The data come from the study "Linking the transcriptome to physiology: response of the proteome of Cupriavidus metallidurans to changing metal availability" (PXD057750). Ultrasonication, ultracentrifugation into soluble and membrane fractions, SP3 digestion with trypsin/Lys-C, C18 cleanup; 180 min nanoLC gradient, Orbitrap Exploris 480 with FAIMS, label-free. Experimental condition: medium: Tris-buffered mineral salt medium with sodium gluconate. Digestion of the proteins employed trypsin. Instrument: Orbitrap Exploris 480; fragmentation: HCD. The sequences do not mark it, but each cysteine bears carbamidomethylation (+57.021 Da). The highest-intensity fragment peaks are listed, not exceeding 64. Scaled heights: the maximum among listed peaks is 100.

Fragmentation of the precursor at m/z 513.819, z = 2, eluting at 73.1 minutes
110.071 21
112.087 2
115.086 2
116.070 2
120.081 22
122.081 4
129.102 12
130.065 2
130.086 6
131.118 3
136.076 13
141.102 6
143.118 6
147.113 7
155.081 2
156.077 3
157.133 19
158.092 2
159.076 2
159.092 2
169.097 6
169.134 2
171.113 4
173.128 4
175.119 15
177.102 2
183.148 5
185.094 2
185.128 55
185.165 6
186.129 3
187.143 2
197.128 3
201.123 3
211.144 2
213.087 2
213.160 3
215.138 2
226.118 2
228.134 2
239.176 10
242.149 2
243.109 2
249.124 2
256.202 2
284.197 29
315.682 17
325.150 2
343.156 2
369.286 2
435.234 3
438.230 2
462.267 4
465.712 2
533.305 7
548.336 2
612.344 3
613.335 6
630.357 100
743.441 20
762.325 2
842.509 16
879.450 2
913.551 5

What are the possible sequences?
#1 LAVLPASSLR, probability 99%

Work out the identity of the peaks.
y_1 175.119
y_4 462.267
y_5 533.305
y_6 630.357
y_6^2+ 315.682
y_7 743.441
y_8 842.509
y_9 913.551
b_2 185.128
b_3 284.197
y_1-NH3 158.092
y_6-H2O 612.344
y_6-NH3 613.335
a_2 157.133
a_3 256.202
int PA-CO 141.102
int AV-CO 143.118
int AS 159.076
int PA 169.097
int AV 171.113
int SL-CO 173.128
int LP-CO 183.148
int VL-CO 185.165
int SL 201.123
int LP 211.144
int VL 213.160
imm. R-NH3 112.087

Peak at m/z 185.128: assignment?
mz=185.128; ion=b_2; description=the first 2 residues (LA), charge 1+

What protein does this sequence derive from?
Enoyl-CoA hydratase/carnithine racemase (Rmet_0389, Q1LRF1), residues 196 to 205.

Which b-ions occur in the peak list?
b2 and b3.